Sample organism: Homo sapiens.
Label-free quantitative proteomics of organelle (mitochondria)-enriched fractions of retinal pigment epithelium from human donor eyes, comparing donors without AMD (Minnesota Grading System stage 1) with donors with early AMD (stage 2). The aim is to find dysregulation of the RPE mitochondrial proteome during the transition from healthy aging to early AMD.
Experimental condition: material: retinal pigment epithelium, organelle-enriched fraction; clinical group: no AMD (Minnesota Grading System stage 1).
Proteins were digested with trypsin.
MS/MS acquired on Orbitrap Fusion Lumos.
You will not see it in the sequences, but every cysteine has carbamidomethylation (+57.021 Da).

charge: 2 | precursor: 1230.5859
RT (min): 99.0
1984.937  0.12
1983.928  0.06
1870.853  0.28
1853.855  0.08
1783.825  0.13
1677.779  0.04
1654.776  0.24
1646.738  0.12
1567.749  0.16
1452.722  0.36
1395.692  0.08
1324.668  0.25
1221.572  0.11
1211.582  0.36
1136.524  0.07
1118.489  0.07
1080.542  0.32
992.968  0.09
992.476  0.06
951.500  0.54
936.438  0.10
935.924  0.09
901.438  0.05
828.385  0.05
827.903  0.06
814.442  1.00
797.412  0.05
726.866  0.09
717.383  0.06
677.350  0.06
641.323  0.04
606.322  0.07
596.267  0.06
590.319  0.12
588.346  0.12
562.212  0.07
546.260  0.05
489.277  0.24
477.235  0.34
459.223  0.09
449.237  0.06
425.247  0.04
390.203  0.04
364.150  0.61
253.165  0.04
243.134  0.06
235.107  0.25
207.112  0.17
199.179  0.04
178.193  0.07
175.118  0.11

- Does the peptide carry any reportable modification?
  Negative.

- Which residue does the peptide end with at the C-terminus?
  R = arginine.

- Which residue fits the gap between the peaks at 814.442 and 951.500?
  Delta = 137.058; match: histidine (H) (residue mass 137.059).

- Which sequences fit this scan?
  #1 SFELLSESDGALMEHPEVSQVR	very high, 99%

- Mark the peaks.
  175.12,y1
207.11,a2
235.11,b2
243.13,internal EL
364.15,b3
390.20,internal FEL
449.24,a4
459.22,b4-18
477.24,b4
489.28,y4
588.35,y5
590.32,b5
677.35,b6
717.38,y6
726.87,y13^2
797.41,y7-17
814.44,y7
827.90,y15^2
935.92,y17^2
951.50,y8
992.48,y18^2
1080.54,y9
1118.49,b11-18
1211.58,y10
1221.57,precursor-18^2
1324.67,y11
1395.69,y12
1452.72,y13
1567.75,y14
1646.74,b15
1654.78,y15
1783.83,y16
1870.85,y17
1983.93,y18
1984.94,y18+i

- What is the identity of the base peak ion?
  At m/z 814.442 the ion is y7, which denotes the last 7 residues (PEVSQVR), charge 1+.

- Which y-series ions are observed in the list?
  y1, y4, y5, y6, y7, y8, y9, y10, y11, y12, y13, y14, y15, y16, y17 and y18.